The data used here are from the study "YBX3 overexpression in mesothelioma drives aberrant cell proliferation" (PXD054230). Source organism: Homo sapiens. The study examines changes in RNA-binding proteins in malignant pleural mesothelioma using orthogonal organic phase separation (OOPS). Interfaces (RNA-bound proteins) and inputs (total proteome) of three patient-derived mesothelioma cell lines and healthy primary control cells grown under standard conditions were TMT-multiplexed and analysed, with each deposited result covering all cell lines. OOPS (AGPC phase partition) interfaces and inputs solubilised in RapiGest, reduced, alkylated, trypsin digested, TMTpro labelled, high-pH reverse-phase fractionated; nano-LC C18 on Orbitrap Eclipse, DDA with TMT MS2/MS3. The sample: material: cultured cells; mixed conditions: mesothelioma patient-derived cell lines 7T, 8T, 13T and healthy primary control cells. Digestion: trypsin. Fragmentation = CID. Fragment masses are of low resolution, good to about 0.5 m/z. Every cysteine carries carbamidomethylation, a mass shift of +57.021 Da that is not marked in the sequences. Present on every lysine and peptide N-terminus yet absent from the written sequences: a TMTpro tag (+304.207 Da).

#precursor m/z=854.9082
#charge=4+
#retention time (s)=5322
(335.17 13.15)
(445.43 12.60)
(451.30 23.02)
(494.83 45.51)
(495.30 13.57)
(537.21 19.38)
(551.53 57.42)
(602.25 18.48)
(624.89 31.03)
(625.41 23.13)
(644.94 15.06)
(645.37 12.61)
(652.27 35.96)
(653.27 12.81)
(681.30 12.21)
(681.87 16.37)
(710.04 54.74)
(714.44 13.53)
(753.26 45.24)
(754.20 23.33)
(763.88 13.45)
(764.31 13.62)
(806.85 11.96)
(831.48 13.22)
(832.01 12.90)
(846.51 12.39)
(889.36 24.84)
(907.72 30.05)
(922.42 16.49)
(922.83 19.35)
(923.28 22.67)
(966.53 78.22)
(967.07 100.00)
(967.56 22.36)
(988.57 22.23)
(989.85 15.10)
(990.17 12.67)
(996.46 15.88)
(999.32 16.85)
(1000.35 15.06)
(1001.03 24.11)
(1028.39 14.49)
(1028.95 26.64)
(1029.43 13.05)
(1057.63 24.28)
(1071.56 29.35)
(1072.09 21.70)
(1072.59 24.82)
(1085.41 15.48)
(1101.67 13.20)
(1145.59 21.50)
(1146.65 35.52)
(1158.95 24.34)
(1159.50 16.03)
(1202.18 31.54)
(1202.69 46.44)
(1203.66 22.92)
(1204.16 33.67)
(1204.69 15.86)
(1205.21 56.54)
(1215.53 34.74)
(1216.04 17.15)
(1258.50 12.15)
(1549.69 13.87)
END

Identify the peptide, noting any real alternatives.
NLNDQVLFIDQGNRPLFEDMTDSDCR
Chance of being right: 0.99

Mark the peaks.
  335.17 y2
  494.83 b6^2+
  537.21 y4
  551.53 b7^2+
  624.89 b8^2+
  652.27 y5
  653.27 y5 M+1
  753.26 y6
  754.20 y6 M+1
  889.36 b5
  966.53 b14^2+
  988.57 b6
  999.32 y8
  1028.39 y17^2+
  1071.56 b16^2+
  1085.41 y18^2+
  1101.67 b7
  1145.59 b17^2+
  1158.95 y19^2+
  1215.53 y20^2+

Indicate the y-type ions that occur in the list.
y2, y4, y5, y6, y8, y17, y18, y19 and y20.

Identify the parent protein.
Interleukin-18 (IL18, Q14116), residues 50 to 75.